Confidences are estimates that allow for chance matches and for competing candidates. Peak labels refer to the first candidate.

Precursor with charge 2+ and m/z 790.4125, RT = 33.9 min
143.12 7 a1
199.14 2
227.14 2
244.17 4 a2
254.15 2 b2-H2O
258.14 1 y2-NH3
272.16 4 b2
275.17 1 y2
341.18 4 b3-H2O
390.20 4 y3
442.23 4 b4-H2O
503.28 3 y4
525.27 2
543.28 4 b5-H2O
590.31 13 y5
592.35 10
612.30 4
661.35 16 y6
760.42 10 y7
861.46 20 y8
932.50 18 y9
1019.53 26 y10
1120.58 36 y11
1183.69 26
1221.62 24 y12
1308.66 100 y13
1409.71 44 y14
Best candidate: (cam)-ITSTTSATVASLDQK
How sure: 0.60
Not ruled out: another sequence or form, probability 0.40

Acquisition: The sample is from Solanum tuberosum. Sample details: material: recombinant protein (GST-StBPA) in vitro kinase reaction; treatment: MBP-StBAK1 kinase domain. The protein sample was treated with trypsin for digestion. Run on Q Exactive.